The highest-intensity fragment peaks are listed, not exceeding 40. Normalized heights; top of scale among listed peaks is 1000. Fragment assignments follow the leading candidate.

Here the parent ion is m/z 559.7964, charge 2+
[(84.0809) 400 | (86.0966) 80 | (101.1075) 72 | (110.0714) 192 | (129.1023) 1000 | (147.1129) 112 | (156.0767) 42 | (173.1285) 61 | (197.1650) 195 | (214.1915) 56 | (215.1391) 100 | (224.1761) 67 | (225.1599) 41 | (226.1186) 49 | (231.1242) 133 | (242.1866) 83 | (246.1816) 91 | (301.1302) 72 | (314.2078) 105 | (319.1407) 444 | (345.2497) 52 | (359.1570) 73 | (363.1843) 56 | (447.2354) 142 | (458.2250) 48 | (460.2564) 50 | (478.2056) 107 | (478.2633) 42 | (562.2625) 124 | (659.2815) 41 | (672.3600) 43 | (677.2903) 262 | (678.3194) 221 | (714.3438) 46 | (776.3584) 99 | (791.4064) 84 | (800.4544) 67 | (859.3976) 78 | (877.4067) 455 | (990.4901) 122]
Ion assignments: nothing assigned
First choice: no peptide assigned
Neutral mass: 1117.578 Da

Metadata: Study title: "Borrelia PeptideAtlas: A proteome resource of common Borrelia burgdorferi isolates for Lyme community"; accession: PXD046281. The sample was prepared from Borreliella burgdorferi. The sample: run type: fraction series; strain: B31-5A4; extract: total proteome, high pH reversed-phase fractionation; fraction: fraction 12.